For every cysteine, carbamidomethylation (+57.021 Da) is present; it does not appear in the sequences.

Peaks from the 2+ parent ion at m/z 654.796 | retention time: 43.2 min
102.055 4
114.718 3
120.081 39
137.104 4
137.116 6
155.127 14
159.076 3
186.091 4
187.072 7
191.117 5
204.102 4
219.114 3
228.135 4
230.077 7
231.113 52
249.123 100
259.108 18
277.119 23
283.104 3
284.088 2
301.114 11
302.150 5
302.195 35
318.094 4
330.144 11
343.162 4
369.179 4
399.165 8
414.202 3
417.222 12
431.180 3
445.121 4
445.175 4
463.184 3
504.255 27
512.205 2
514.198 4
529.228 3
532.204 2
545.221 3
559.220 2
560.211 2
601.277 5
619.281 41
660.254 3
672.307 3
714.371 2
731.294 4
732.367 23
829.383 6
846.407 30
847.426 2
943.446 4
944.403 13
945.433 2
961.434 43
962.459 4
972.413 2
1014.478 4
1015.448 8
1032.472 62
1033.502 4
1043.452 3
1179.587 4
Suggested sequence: EFADNLDSDFK(+8)
ID confidence: firm, 99%
Other contenders: none
Calculated monoisotopic mass: 1307.5761 Da
Matched intensity: 79%
Cleavages seen: 9 of 10
From protein: Small ribosomal subunit protein uS3 (rpsC, P0A7V5)
Protein's organism: Escherichia coli
Residues the ladder does not order: E1-F2
Interpreted peaks:
102.055: a1
120.081: imm(F)
137.116: y1-H2O
155.127: y1
159.076: int AD-CO
187.072: int AD
191.117: int FA-CO
219.114: int FA
228.135: int NL
230.077: int DN
249.123: a2
259.108: b2-H2O
277.119: b2
301.114: int ADN
302.195: y2
318.094: int DSD
330.144: b3-H2O
343.162: int DNL
414.202: int ADNL
417.222: y3
431.180: int LDSD
445.175: b4-H2O
463.184: b4
504.255: y4
559.220: b5-H2O
601.277: y5-H2O
619.281: y5
732.367: y6
829.383: y7-NH3
846.407: y7
944.403: y8-NH3
961.434: y8
1015.448: y9-NH3
1032.472: y9

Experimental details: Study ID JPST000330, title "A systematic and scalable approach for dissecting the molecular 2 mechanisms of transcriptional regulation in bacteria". Material from Escherichia coli was analysed. Peptides were produced with trypsin as the protease. The mass spectrometer used was LTQ Orbitrap Elite, with HCD as the fragmentation method.